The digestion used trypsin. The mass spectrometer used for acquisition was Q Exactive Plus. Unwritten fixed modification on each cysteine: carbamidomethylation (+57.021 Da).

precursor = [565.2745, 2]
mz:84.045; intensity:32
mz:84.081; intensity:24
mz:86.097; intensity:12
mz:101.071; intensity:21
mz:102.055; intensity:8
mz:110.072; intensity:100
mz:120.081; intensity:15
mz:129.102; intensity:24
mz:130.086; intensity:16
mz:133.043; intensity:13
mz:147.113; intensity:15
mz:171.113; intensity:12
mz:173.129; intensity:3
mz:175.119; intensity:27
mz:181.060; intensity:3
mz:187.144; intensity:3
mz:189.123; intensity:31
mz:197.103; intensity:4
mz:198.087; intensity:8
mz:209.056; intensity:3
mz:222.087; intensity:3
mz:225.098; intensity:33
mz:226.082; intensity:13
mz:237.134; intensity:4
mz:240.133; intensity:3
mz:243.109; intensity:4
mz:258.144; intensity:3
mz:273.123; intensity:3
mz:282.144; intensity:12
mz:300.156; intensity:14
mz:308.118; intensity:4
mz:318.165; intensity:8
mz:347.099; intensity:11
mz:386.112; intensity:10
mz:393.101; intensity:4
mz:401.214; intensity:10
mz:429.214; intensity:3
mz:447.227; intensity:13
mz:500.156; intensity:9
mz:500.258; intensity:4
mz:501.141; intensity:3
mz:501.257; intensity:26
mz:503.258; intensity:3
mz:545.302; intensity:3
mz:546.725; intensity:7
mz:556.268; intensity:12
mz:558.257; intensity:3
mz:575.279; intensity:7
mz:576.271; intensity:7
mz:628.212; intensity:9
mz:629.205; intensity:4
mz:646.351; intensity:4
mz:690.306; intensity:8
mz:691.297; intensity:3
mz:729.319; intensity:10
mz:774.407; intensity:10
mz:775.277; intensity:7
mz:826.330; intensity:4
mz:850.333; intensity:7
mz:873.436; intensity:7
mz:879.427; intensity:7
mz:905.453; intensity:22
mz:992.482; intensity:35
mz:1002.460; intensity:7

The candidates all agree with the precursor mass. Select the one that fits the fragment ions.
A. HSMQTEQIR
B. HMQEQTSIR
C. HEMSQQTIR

A, that is, HSMQTEQIR. A count of matched b and y ions gives 7 for A, 2 for B and 2 for C.

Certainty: 99%
Fragment matches: immonium E-H2O (84.05) | immonium L/I (86.10) | immonium Q (101.07) | immonium E (102.06) | immonium H (110.07) | y1 (175.12) | a2 (197.10) | b2 (225.10) | y4 (545.30) | precursor-H2O^2+ (556.27) | y5 (646.35) | y6 (774.41) | y7 (905.45) | y8 (992.48)